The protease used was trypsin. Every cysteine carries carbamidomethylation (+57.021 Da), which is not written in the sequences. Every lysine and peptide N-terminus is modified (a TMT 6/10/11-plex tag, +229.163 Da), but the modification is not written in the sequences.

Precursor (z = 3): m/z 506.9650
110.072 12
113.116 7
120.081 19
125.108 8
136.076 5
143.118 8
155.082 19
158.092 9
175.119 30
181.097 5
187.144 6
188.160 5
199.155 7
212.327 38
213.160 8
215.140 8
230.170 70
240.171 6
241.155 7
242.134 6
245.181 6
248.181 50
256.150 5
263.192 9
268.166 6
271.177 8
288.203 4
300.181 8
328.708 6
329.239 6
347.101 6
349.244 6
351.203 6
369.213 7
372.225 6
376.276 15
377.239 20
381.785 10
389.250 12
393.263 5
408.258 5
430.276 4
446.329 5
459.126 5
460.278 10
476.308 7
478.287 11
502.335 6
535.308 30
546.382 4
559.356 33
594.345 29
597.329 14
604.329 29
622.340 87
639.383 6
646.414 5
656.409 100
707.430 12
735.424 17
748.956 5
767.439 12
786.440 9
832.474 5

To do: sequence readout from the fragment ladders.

A precursor at m/z 506.9650 with charge 3+ means a neutral mass of 1517.873 Da.

The y series is read from the C-terminus and starts from water plus a proton (19.018):
y1 175.119: +156.101 = R
y2 288.203: +113.084 = L/I
y3 389.250: +101.047 = T
y4 502.335: +113.085 = L/I
y5 559.356: +57.021 = G
y6 656.409: +97.053 = P
What is left from the last y ion to MH+: 862.47 = residues left unassigned

With a proton (1.007) as the starting point, the b ladder from the N-terminus reads:
b1 377.239: +376.232 = F with the terminal +229.16
b2 478.287: +101.048 = T
b3 535.308: +57.021 = G
b4 622.340: +87.032 = S
b5 735.424: +113.084 = L/I

Across the two ladders, b 735.424 to the complement of y 656.409: 128.05 = Q

The peptide FTGSLQPGITLR is the match, with a theoretical mass of 1517.877 Da. The mass differences alone cannot distinguish L from I.

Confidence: near certain
Peak labels: {"imm F": 120.081, "int. PG": 155.082, "y1-17": 158.092, "y1": 175.119, "int. IT-28": 187.144, "int. IT": 215.140, "intact tag": 230.170, "int. PGI": 268.166, "y2-17": 271.177, "y2": 288.203, "y6(2+)": 328.708, "a1": 349.244, "int. PGIT": 369.213, "y3-17": 372.225, "b1": 377.239, "y3": 389.250, "b2-18": 460.278, "b2": 478.287, "y4": 502.335, "b3": 535.308, "y5": 559.356, "a4": 594.345, "b4-18": 604.329, "b4": 622.340, "y6-17": 639.383, "y6": 656.409, "a5": 707.430, "b5": 735.424, "y7-17": 767.439}